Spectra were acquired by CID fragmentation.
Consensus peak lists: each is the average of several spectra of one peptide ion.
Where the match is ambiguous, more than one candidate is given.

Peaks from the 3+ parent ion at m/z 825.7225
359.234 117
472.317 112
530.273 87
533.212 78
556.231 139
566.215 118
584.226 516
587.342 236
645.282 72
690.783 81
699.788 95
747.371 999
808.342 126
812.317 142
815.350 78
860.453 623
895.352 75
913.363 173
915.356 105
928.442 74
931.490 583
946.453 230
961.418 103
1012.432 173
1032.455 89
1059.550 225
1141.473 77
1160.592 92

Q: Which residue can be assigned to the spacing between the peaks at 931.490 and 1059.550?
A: Difference 128.060, in line with glutamine (Q) (residue mass 128.059).

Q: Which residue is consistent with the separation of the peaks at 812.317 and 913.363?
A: Observed 101.046, residue mass 101.048, matched to threonine (T).

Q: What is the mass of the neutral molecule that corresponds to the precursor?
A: In daltons, 2474.146, from (m/z − 1.00728) × 3.

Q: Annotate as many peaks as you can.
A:
* 359.234 = y3 +ALR
* 472.317 = y4 +L
* 587.342 = y5 +D
* 747.371 = y6 +C(cam)
* 860.453 = y7 +I
* 931.490 = y8 +A
* 1059.550 = y9 +Q
* 530.273 = y9(2+)
* 1160.592 = y10 +T
* 946.453 = y17(2+)
* 584.226 = b5
* 812.317 = b7 +PM
* 913.363 = b8 +T
* 1012.432 = b9 +V
* 1141.473 = b10 +E
* 566.215 = b5-H2O
* 895.352 = b8-H2O
* 556.231 = a5
* 645.282 = internal PMTVES

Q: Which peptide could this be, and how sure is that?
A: FSYGEPMTVESSTQAIC(cam)DLALR - 99%

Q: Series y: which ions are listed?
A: y3, y4, y5, y6, y7, y8, y9, y10 and y17.